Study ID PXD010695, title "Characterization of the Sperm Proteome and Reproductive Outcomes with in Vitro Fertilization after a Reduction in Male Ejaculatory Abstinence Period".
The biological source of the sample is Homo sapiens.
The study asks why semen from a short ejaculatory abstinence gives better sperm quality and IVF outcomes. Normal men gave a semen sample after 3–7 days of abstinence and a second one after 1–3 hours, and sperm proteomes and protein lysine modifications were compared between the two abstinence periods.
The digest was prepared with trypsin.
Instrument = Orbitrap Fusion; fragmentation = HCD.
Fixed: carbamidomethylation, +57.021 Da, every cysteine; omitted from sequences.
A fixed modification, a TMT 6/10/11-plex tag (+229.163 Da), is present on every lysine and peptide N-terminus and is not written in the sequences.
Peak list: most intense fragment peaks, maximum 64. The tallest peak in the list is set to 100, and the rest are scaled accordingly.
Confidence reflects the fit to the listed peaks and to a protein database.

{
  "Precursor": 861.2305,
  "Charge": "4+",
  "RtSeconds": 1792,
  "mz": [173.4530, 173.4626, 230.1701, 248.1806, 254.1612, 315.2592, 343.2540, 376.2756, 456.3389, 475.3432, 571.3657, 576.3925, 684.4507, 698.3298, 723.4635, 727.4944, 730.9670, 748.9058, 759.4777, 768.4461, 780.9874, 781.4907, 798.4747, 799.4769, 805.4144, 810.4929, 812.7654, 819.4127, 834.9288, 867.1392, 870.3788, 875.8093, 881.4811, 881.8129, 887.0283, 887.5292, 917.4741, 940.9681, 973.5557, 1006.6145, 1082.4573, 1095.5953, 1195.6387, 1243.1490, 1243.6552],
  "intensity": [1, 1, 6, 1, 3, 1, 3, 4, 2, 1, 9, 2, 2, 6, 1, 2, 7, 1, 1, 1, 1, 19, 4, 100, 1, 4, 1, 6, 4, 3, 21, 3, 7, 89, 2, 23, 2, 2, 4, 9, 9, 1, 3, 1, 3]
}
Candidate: LLDLDPRPTMDGDPDTPKPVSFTVK (confidence 99%)
PTMs: only the fixed ones | Molecular formula: C146[13C]12H256N33[15N]3O46S | Monoisotopic mass: 3440.8834 Da | Error: +2.8 ppm | Share of listed intensity explained: 81% | Backbone bonds with an ion: 16 of 24 | Organism: Homo sapiens | Observed mass: 3440.893 Da | Order taken from the database: P6-R7, P8-D11, G12-D13, P14-D15, P17-K18, P19-V20
Annotation: 230.1701 is whole tag, 254.1612 is int PR, 315.2592 is a1, 343.2540 is b1, 376.2756 is y1, 456.3389 is b2, 475.3432 is y2, 571.3657 is b3, 576.3925 is y3, 684.4507 is b4, 698.3298 is int PRPTMD, 723.4635 is y4, 730.9670 is y9 2+, 748.9058 is b11 2+, 768.4461 is int PDTPK, 781.4907 is y10 2+, 799.4769 is b5, 810.4929 is y5, 812.7654 is b18 3+, 834.9288 is b13 2+, 881.8129 is y20 3+, 887.5292 is y12 2+, 940.9681 is b15 2+, 973.5557 is y14 2+, 1006.6145 is y7, 1195.6387 is y18 2+